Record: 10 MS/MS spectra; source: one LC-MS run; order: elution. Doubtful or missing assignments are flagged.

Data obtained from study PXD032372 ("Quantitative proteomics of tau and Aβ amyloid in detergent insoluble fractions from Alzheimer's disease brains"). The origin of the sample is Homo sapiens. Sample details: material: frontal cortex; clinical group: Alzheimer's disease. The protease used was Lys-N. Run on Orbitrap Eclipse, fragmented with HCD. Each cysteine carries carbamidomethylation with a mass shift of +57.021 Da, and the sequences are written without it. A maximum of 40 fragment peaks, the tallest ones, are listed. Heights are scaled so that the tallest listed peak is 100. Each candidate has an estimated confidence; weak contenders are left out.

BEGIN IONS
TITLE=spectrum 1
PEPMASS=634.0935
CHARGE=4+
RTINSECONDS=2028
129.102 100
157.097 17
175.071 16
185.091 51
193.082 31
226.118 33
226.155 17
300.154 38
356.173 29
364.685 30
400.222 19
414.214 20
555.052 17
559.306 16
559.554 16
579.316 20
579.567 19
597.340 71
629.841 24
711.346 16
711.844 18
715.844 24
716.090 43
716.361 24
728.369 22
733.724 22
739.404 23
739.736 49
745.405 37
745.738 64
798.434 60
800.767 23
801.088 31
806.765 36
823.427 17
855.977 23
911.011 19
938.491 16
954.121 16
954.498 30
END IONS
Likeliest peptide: KAQSGPVRSGPKPFSAPKPQTSPSP (0.60)
Fragment assignments: 185.09 y_2-18 | 300.15 y_3 | 597.34 b_12^2 | 629.84 precursor-17^4 | 745.41 b_22^3 | 745.74 b_22^3 M+1 | 798.43 b_16^2 | 806.77 b_24^3 | 823.43 y_8-18 | 911.01 b_18^2 | 938.49 y_9

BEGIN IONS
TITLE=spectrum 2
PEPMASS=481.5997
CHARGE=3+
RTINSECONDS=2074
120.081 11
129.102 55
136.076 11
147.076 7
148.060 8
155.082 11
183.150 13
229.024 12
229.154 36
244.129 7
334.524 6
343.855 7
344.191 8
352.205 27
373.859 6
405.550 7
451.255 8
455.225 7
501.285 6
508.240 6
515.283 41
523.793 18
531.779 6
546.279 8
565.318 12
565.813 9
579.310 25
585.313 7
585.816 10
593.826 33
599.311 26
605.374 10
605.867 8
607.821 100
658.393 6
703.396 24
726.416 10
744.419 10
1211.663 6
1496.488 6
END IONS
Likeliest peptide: KRRFDPTQQGPI (0.90)
Modifications: none; Backbone bonds with an ion: 5 of 11; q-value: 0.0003; Protein match: Disintegrin and metalloproteinase domain-containing protein 23 (ADAM23, O75077)
Fragment assignments: 120.08 imm F | 155.08 internal-GP | 229.15 y_2 | 352.21 b_5^2 | 451.26 b_7^2 | 455.23 internal-PTQQ | 515.28 b_8^2 | 579.31 b_9^2 | 599.31 b_10-17^2 | 607.82 b_10^2 | 703.40 b_5

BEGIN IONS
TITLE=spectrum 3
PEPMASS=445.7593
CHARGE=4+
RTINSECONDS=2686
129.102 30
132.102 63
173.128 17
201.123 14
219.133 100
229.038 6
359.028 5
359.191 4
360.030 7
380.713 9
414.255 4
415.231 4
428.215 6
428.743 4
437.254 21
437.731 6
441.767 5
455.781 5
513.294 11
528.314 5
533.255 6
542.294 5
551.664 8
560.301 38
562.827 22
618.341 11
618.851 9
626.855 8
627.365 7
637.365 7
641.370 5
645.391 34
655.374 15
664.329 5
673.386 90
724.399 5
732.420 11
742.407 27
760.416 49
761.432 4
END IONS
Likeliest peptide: KQASLQVDRLPQQIR (0.90)
Modifications: none; Backbone bonds with an ion: 7 of 14; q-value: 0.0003; Protein match: Contactin-associated protein-like 2 (CNTNAP2, Q9UHC6)
Fragment assignments: 415.23 b_4 | 455.78 y_7^2 | 513.29 y_8^2 | 528.31 b_5 | 562.83 y_9^2 | 618.34 y_10-17^2 | 618.85 b_11^2 | 626.86 y_10^2 | 641.37 y_5

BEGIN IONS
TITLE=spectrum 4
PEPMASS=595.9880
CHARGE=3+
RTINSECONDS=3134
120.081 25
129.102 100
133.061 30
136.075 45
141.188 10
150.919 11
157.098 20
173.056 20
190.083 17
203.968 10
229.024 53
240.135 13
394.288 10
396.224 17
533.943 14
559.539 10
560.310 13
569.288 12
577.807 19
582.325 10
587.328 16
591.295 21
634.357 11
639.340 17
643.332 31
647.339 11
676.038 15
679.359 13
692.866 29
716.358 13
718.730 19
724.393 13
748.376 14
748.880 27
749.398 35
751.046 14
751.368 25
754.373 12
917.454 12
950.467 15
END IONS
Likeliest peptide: KRVKDSEDVPMVLVGN (0.90)
Modifications: none; Backbone bonds with an ion: 7 of 15; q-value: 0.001; Protein match: GTPase KRas (KRAS, P01116)
Fragment assignments: 133.06 y_1 | 173.06 y_2-17 | 190.08 y_2 | 569.29 b_10-17^2 | 577.81 b_10^2 | 643.33 b_11^2 | 692.87 b_12^2 | 749.40 b_13^2 | 751.37 y_14^2

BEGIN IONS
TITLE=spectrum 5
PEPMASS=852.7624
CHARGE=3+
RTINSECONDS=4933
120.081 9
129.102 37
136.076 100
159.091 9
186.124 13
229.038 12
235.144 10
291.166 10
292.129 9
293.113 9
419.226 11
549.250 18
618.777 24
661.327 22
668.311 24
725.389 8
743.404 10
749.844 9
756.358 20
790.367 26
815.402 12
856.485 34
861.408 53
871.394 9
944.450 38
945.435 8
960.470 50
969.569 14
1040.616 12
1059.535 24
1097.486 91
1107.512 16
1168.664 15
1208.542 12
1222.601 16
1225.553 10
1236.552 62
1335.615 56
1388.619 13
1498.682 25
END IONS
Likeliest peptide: KGAGQTVTIIAQYQPEDYARFEA (0.90)
Modifications: none; Backbone bonds with an ion: 10 of 22; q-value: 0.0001; Protein match: Disks large homolog 2 (DLG2, Q15700)
Fragment assignments: 120.08 b_3-18^2 | 136.08 imm Y | 186.12 b_2 | 292.13 internal-QY | 549.25 y_9^2 | 725.39 b_8-18 | 743.40 b_8 | 749.84 y_12-18^2 | 756.36 y_6 | 856.49 b_9 | 871.39 y_7 | 969.57 b_10 | 1040.62 b_11 | 1097.49 y_9 | 1168.66 b_12 | 1208.54 y_10-17 | 1225.55 y_10 | 1388.62 y_11 | 1498.68 y_12-18
Likely co-fragmented peptide: KSLDWNAEYEVYVVAENQQGKS (3+), giving 291.17 y_3 | 419.23 y_4 | 661.33 y_6 | 790.37 y_7 | 815.40 b_7 | 861.41 y_8 | 944.45 b_8 | 960.47 y_9 | 1059.54 y_10 | 1107.51 b_9 | 1222.60 y_11 | 1236.55 b_10 | 1335.62 b_11

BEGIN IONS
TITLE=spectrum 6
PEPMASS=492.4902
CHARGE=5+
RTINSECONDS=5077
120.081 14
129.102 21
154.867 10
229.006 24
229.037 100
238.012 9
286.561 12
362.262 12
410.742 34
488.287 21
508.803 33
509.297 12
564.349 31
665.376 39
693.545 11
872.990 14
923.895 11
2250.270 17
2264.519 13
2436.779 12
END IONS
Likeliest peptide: KRHPSTLPVISDARSVLLEAIR (0.90)
Modifications: none; Backbone bonds with an ion: 6 of 21; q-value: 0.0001; Protein match: Actin-binding protein WASF1 (WASF1, Q92558)
Fragment assignments: 410.74 b_7^2 | 488.29 y_4 | 508.80 b_9^2 | 564.35 y_10^2 | 665.38 y_12^2 | 872.99 b_16^2

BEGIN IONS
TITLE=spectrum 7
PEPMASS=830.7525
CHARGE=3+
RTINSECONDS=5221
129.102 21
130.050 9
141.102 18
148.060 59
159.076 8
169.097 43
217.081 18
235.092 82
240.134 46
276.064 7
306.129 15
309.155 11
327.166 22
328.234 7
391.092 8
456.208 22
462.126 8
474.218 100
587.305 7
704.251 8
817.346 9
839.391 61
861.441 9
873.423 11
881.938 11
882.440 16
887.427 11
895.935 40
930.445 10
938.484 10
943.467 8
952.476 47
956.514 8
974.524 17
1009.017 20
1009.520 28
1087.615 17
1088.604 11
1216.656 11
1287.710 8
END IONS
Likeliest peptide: KAKPYEGSILEADCDILIPAASE (0.99)
Modifications: only the fixed ones; Backbone bonds with an ion: 12 of 22; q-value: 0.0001; Protein match: Glutamate dehydrogenase 1, mitochondrial (GLUD1, P00367)
Fragment assignments: 130.05 y_1-18 | 141.10 internal-PA-28 | 148.06 y_1 | 159.08 internal-AS | 169.10 internal-PA | 217.08 y_2-18 | 235.09 y_2 | 240.13 internal-PAA | 276.06 internal-DC | 306.13 y_3 | 327.17 internal-PAAS | 328.23 b_3 | 391.09 internal-DCD | 456.21 y_5-18 | 462.13 internal-ADCD | 474.22 y_5 | 587.31 y_6 | 839.39 b_15^2 | 861.44 b_8 | 887.43 b_16-17^2 | 895.94 b_16^2 | 943.47 b_17-18^2 | 952.48 b_17^2 | 956.51 b_9-18 | 974.52 b_9 | 1009.02 b_18^2 | 1009.52 b_18^2 M+1 | 1087.62 b_10 | 1216.66 b_11

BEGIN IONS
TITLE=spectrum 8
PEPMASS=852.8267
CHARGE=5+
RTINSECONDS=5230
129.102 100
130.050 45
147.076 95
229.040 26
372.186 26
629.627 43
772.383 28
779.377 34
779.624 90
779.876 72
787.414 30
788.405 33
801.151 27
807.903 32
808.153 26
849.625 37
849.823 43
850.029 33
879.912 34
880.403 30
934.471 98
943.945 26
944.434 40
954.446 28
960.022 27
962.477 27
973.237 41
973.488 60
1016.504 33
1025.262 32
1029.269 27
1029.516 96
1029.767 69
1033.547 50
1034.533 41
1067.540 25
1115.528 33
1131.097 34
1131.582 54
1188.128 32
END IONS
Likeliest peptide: KACVVHGSDLKDMTSEQLDDILKYHTEIVFARTSPQQ (0.90)
Modifications: only the fixed ones; Backbone bonds with an ion: 11 of 36; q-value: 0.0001; Protein match: Sodium/potassium-transporting ATPase subunit alpha-1 (ATP1A1, P05023)
Fragment assignments: 130.05 y_1-17 | 147.08 y_1 | 372.19 y_3 | 629.63 b_17^3 | 787.41 y_7 | 879.91 b_16^2 | 934.47 y_8 | 943.95 b_17^2 | 954.45 b_9 | 1016.50 y_9-17 | 1033.55 y_9 | 1067.54 b_10 | 1115.53 b_20^2 | 1131.10 y_19^2

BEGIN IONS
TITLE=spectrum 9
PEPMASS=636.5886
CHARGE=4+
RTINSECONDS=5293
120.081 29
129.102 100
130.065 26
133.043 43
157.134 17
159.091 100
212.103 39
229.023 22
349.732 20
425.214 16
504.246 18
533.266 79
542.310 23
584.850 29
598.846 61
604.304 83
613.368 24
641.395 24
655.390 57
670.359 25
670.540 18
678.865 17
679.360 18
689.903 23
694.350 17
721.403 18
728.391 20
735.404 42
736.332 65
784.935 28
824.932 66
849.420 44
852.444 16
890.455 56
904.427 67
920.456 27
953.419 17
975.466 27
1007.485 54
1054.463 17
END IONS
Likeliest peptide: KLLGEEKVDAILCVAGGWAGGNAKS (0.90)
Modifications: only the fixed ones; Backbone bonds with an ion: 8 of 24; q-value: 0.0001; Protein match: Dihydropteridine reductase (QDPR, P09417)
Fragment assignments: 133.04 imm C(cam) | 159.09 imm W | 533.27 y_6 | 542.31 b_10^2 | 598.85 b_11^2 | 604.30 y_7 | 655.39 b_12^2 | 735.40 b_13^2 | 784.94 b_14^2 | 904.43 y_10 | 975.47 y_11

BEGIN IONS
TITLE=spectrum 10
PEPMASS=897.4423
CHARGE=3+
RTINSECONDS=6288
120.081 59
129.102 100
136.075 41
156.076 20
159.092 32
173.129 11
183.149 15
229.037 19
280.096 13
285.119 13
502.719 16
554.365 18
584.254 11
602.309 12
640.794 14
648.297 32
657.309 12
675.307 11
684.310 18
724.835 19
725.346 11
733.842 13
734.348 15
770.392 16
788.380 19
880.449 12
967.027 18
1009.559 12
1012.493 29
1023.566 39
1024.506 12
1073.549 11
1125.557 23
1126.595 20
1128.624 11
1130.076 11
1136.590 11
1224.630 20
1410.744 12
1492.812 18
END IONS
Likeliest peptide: KRM(+15.99)PCAEDYLSVVLNQLCVLHE (0.90)
Modifications: oxidation on M3; Backbone bonds with an ion: 10 of 21; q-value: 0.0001; Protein match: Albumin (ALB, P02768)
Fragment assignments: 136.08 imm Y | 285.12 y_2 | 502.72 b_8^2 | 584.25 b_9^2 | 640.79 b_10^2 | 657.31 y_5 | 675.31 b_11-18^2 | 684.31 b_11^2 | 724.84 b_12-18^2 | 733.84 b_12^2 | 734.35 b_12^2 M+1 | 770.39 y_6 | 880.45 y_7-18 | 1012.49 y_8 | 1125.56 y_9 | 1224.63 y_10 | 1410.74 y_12